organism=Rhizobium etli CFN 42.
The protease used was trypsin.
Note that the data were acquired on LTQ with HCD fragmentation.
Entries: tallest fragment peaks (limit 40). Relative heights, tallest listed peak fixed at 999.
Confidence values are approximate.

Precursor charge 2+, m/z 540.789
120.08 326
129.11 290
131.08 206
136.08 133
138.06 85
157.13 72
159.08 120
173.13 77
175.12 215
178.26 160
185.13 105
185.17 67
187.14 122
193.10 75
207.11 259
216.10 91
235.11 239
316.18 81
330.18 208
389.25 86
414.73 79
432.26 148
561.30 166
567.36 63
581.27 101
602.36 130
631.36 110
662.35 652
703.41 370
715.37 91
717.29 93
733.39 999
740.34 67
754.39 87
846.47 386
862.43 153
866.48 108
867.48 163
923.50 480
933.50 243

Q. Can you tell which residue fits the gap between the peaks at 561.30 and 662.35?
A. For a gap of 101.05, the match is threonine (T), with residue mass 101.05.

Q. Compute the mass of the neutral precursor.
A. M = (m/z − 1.00728) × 2 = 1079.563 Da.

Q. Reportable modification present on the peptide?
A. No.

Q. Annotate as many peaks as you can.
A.
mz,ion
120.08,imm F
157.13,internal-IA-CO
175.12,y1+
185.13,internal-IA
207.11,a2+
235.11,b2+
330.18,b3-H2O+
414.73,y8-H2O++
432.26,y4+
561.30,y5+
662.35,y6+
715.37,y7-H2O+
733.39,y7+
846.47,y8+
933.50,y9+

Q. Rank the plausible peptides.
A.
1) FSIATESVAR	99%

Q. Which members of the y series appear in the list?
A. y1, y4, y5, y6, y7, y8 and y9.

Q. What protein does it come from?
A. Alpha-mannosidase protein (RHE_PF00487, Q2JYF9), residues 58 to 67.